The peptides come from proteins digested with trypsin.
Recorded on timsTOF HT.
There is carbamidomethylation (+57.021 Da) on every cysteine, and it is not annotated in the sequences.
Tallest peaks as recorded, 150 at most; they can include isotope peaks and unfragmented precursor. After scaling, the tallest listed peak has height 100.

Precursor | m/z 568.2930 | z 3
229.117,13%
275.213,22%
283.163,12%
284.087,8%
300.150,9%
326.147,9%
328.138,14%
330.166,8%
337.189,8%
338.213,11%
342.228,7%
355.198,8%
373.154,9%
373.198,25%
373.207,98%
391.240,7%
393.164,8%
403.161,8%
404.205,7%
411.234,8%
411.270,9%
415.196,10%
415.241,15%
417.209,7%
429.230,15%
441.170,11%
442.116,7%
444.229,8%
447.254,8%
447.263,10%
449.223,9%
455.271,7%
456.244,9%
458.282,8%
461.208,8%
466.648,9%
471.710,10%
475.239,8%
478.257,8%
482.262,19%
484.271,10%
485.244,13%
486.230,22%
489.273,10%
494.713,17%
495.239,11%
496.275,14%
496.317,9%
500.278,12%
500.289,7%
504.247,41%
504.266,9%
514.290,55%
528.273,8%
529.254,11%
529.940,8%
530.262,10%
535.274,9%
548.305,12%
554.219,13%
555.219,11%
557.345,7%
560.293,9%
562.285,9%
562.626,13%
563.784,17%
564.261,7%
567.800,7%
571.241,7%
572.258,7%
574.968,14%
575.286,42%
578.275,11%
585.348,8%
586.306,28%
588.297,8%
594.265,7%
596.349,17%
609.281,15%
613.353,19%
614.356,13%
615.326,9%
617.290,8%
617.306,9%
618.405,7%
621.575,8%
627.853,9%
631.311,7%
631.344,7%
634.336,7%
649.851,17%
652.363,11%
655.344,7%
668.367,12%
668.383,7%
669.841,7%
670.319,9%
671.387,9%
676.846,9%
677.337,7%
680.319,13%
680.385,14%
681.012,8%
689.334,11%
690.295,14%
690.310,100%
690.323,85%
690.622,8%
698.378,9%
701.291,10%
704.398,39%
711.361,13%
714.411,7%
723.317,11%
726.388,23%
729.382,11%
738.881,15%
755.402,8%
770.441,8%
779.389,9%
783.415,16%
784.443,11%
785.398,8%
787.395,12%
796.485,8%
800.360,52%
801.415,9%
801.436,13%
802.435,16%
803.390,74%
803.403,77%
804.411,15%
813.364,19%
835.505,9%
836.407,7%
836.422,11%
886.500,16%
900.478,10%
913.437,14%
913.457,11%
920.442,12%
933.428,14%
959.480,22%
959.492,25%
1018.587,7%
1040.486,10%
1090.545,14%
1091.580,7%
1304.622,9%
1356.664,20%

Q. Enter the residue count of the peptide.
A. A total of 16 residues.

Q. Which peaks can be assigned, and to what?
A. 690.310: y6, 373.207: y3, 803.403: y7, 514.290: b5, 575.286: y5, 504.247: y4, 959.492: y9, 726.388: b7-H2O, 486.230: y4-H2O, 613.353: b6, 783.415: b8-H2O, 804.411: y7 M+1, 496.275: b5-H2O, 562.626: parent-NH3^3, 614.356: b6 M+1, 900.478: b9, 801.415: b8, 1304.622: y12, 562.285: parent-H2O^3, 403.161: internal DVMG, 330.166: internal TLD, 355.198: y3-H2O

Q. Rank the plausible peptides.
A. IATLDVMGVLDAMPEK - probable, 90%